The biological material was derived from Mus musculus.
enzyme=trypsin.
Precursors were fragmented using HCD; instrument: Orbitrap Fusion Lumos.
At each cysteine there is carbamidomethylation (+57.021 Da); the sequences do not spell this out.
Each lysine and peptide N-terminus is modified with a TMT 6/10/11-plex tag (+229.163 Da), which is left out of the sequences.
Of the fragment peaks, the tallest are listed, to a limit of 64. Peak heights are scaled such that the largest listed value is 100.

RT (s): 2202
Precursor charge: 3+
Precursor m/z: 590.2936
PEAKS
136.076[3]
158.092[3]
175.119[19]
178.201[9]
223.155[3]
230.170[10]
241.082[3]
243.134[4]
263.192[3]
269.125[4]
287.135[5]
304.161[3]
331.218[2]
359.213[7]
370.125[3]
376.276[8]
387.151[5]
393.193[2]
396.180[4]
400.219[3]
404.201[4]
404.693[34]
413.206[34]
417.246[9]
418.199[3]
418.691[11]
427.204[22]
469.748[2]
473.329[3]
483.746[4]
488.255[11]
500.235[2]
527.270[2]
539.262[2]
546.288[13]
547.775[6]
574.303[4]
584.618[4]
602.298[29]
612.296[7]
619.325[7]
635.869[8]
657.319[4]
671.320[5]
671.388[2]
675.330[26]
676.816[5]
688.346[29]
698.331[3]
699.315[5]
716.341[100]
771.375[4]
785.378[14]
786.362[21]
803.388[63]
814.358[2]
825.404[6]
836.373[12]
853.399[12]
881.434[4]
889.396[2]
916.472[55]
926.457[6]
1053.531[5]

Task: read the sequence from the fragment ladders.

Converting the precursor at m/z 590.2936 (3+) to neutral mass gives 1767.859 Da.

y ladder from the C-terminus, baseline water + proton = 19.018:
y1 175.119: +156.101 = R
y2 304.161: +129.042 = E
y3 417.246: +113.085 = L/I
y4 546.288: +129.042 = E
y5 675.330: +129.042 = E
y6 803.388: +128.058 = Q
y7 916.472: +113.084 = L/I
y8 1053.531: +137.059 = H
MH+ - last y ion: 715.34 = a gap, left open

b fragments, read from the N-terminus, starting with one proton (1.007):
b1 359.213: +358.206 = E with the terminal +229.16
b2 488.255: +129.042 = E
b3 602.298: +114.043 = N
b4 716.341: +114.043 = N
b5 853.399: +137.058 = H

Peptide match EENNHLQEELER; calc. mass 1767.859 Da. The steps do not tell L from I, so the letters chosen there are not shown by the ladders.

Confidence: near certain
Assigned peaks: 175.12: y1, 304.16: y2, 417.25: y3, 546.29: y4, 675.33: y5, 803.39: y6, 916.47: y7, 1053.53: y8, 527.27: y8 2+, 359.21: b1, 488.26: b2, 602.30: b3, 716.34: b4, 853.40: b5, 427.20: b5 2+, 483.75: b6 2+, 547.78: b7 2+, 612.30: b8 2+, 676.82: b9 2+, 158.09: y1-NH3, 287.14: y2-NH3, 400.22: y3-NH3, 657.32: y5-H2O, 785.38: y6-H2O, 786.36: y6-NH3, 393.19: y6-H2O 2+, 698.33: b4-H2O, 699.32: b4-NH3, 836.37: b5-NH3, 418.20: b5-H2O 2+, 418.69: b5-NH3 2+, 539.26: b7-NH3 2+, 331.22: a1, 574.30: a3, 688.35: a4, 825.40: a5, 584.62: parent-NH3 3+, 243.13: internal EL, 387.15: internal QEE, 500.24: internal LQEE, 230.17: cleaved tag